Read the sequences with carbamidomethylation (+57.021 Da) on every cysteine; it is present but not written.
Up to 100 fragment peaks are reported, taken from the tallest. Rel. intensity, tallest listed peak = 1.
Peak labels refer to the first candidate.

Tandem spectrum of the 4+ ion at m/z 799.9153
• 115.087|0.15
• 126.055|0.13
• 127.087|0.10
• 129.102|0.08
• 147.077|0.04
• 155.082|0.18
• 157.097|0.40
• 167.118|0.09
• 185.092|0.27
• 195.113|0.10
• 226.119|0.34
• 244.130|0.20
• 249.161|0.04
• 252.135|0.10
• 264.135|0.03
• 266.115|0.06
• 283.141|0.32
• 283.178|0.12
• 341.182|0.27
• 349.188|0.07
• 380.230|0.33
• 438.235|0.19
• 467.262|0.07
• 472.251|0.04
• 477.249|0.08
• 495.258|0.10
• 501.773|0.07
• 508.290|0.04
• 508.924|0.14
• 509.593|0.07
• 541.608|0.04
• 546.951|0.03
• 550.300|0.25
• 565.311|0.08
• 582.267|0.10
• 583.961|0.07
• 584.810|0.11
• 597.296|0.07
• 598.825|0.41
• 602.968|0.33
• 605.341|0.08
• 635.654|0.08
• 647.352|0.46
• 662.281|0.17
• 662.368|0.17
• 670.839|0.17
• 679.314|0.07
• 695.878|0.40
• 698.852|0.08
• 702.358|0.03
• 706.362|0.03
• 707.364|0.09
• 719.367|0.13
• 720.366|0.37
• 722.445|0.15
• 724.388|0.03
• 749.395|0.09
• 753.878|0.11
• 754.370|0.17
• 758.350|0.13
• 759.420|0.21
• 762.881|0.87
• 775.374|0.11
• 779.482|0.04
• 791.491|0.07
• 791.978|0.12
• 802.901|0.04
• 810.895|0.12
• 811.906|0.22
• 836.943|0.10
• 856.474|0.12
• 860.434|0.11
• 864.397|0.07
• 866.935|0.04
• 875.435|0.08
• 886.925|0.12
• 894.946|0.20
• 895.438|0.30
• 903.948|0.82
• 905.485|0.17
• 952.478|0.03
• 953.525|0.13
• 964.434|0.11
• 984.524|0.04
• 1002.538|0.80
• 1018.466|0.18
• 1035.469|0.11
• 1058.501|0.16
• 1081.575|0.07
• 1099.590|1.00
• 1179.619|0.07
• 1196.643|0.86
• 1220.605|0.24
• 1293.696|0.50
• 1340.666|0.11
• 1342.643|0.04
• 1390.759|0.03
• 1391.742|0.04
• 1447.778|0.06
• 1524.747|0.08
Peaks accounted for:
mz,ion
147.077,y1
244.130,y2
341.182,y3
438.235,y4
495.258,y5
720.366,y7
905.485,y9
1002.538,y10
501.773,y10++
1099.590,y11
550.300,y11++
1196.643,y12
598.825,y12++
1293.696,y13
647.352,y13++
1390.759,y14
695.878,y14++
1447.778,y15
724.388,y15++
836.943,y17++
185.092,b2
467.262,b5
749.395,b8
472.251,b10++
584.810,b12++
698.852,b15++
1524.747,b16
762.881,b16++
875.435,b18++
903.948,b19++
952.478,b20++
226.119,y2-H2O
1179.619,y12-NH3
264.135,b3-H2O
753.878,b16-H2O++
754.370,b16-NH3++
802.901,b17-NH3++
894.946,b19-H2O++
895.438,b19-NH3++
157.097,a2
127.087,internal-PG-CO
155.082,internal-PG
167.118,internal-PP-CO
195.113,internal-PP
252.135,internal-PPG
283.141,internal-PQG
283.178,internal-PGK
349.188,internal-GPPP
380.230,internal-PPGK
477.249,internal-PQGPP
508.290,internal-PGKPQ
565.311,internal-PGKPQG
582.267,internal-PQGGNQ
605.341,internal-PPGKPQ
Leading candidate: SPPGKPQGPPPQGGNQPQGPPPPPGKPQGPPPQ (98%)
Mods: none
Chemical formula: C143H218N42O42
Precursor error: +3.3 ppm
Matched intensity: 71%
Neutral mass: 3195.632 Da

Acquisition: organism=Homo sapiens. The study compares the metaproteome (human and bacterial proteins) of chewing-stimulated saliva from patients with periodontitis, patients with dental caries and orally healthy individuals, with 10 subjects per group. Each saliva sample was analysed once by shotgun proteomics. Sample details: material: stimulated saliva; extract: LysC and trypsin digest; method: nano-LC C18 reversed phase, Q Exactive HF, top12 DDA HCD. Method used for fragmentation: HCD.